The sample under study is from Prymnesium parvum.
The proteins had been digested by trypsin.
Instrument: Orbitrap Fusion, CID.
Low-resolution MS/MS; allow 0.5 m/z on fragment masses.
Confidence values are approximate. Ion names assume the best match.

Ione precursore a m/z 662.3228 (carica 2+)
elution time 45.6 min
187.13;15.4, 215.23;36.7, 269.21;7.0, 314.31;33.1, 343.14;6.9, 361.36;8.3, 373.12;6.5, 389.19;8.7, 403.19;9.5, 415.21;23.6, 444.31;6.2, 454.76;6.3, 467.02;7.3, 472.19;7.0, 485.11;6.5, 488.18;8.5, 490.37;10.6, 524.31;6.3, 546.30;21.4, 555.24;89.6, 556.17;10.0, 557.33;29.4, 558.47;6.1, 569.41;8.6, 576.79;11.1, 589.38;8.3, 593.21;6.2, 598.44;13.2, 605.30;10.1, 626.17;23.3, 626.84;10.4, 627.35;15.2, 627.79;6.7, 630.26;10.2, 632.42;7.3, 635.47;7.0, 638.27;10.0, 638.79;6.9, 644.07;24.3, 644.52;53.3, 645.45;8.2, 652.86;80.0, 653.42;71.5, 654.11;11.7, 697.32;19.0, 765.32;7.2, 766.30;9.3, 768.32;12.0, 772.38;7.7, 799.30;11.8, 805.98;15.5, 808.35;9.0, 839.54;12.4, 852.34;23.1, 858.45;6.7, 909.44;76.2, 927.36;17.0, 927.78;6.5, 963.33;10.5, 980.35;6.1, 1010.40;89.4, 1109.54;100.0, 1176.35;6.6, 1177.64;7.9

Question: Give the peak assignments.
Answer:
- 361.36: y3 +TLK
- 490.37: y4 +E
- 605.30: y5 +D
- 765.32: y6 +C(cam)
- 852.34: y7 +S
- 909.44: y8 +G
- 1010.40: y9 +T
- 1109.54: y10 +V
- 555.24: y10++
- 215.23: b2 +TI
- 314.31: b3 +V
- 415.21: b4 +T
- 963.33: b9
- 1177.64: b11 +TL
- 343.14: y3-H2O
- 187.13: a2
- 444.31: a5
- 652.86: prec-H2O++

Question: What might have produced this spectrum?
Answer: TIVTGSC(cam)DETLK (secure, 99%)

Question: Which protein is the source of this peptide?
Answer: Uncharacterized protein (AB1Y20_020642, A0AB34JXG5), residues 26 to 37.

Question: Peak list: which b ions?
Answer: b2, b3, b4, b9 and b11.

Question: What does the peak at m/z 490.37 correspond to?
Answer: That peak, m/z 490.37, is y4: the last 4 residues (ETLK), charge 1+.